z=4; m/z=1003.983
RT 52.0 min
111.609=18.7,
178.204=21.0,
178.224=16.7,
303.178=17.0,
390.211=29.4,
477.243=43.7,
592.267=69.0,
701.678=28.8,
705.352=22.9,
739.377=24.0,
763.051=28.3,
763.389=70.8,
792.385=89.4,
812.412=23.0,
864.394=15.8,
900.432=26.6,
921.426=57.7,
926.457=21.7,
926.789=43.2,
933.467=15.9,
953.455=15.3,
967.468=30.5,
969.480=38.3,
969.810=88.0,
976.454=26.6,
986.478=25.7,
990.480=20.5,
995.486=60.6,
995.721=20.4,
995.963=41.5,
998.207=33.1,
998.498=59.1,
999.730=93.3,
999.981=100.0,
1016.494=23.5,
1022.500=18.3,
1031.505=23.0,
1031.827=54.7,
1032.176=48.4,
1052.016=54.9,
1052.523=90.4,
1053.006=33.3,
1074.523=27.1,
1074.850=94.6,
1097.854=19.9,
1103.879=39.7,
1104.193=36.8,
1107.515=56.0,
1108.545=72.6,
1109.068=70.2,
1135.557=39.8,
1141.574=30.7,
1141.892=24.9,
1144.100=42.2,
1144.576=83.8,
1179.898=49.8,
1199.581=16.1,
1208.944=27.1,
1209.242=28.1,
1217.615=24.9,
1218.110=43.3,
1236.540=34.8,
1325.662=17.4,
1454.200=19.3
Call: AHKYVGLQYHGSVTFEDVAIAFSQQEWESLDSSQR
Chance of being right: 0.90
Mods: none | Formula: C179H262N48O58 | Explained intensity: 63% | Cleavages seen: 14 of 34 | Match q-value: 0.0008 | Order not shown by the fragments: A1-V18, S23-Q25, Q34-R35
Identified fragments: y2 at 303.178, y3 at 390.211, y4 at 477.243, y5 at 592.267, y6 at 705.352, y7 at 792.385, y8 at 921.426, y9 at 1107.515, y10 at 1236.540, b18++ at 1016.494, b19++ at 1052.016, b19+++ at 701.678, b20++ at 1108.545, b20+++ at 739.377, b21++ at 1144.100, b21+++ at 763.051, b22++ at 1217.615, b25+++ at 926.457, b26+++ at 969.480, b27+++ at 1031.505, b28+++ at 1074.523, b16-H2O++ at 900.432, b21-NH3++ at 1135.557, prec-NH3++++ at 999.730, b21+++ isotope at 763.389, b25+++ isotope at 926.789, b26+++ isotope at 969.810, prec-NH3++++ isotope at 999.981, b27+++ isotope at 1031.827, b27+++ 2nd isotope at 1032.176, b19++ isotope at 1052.523, b28+++ isotope at 1074.850, b22++ isotope at 1218.110

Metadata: Sample details: run type: standard; material: synthetic tryptic peptide pool. The spectra come from Orbitrap Fusion ETD, and fragmentation was by HCD. No biological sample was used; the peptides were synthesised.